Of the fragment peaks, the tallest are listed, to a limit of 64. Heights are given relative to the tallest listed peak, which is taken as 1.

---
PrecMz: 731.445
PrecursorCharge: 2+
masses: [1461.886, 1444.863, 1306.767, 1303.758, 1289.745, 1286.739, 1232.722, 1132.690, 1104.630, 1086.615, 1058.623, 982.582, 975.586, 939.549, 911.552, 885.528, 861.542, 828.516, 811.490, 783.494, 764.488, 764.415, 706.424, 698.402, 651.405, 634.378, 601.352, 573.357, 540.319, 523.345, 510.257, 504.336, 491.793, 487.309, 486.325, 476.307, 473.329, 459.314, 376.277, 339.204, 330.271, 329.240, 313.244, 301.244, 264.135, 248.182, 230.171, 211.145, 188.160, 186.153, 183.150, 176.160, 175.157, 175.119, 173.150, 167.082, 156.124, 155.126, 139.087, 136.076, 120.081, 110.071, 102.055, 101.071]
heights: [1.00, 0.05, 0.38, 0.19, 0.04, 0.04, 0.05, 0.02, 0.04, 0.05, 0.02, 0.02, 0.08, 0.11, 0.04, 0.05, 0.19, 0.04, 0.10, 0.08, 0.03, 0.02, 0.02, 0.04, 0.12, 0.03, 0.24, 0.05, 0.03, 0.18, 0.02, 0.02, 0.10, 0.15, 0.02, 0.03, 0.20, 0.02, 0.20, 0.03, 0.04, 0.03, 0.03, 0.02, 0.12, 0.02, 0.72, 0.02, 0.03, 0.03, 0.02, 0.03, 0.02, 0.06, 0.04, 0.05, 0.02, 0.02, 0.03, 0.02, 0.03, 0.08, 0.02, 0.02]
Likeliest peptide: K(+229.16)ENPLQFK(+229.16)
Confidence: 95%
Mods: a TMT 6/10/11-plex tag on K1 and a TMT 6/10/11-plex tag on K8
Formula: C62[13C]8H114N14[15N]2O17
Matched intensity: 64%
Bond coverage: 7 of 7
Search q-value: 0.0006
Residues whose order the peaks leave open: none
Ion assignments: 101.071: Imm-Q | 102.055: Imm-E | 120.081: Imm-F | 230.171: intact tag | 330.271: a_1 | 339.204: int PLQ | 376.277: y_1 | 459.314: a_2 | 487.309: b_2 | 523.345: y_2 | 573.357: a_3 | 601.352: b_3 | 634.378: y_3-NH3 | 651.405: y_3 | 698.402: b_4 | 764.488: y_4 | 783.494: a_5 | 811.490: b_5 | 861.542: y_5 | 911.552: a_6 | 939.549: b_6 | 975.586: y_6 | 1058.623: a_7 | 1086.615: b_7 | 1104.630: y_7 | 1461.886: prec

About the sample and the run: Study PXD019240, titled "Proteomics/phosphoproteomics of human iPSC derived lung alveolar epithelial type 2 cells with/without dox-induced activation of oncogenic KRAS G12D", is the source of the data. Taxon: Homo sapiens. Peptides were produced with trypsin as the protease. Acquisition was done on Q Exactive HF-X. The software merged each recognised isotope cluster into one peak at charge 1.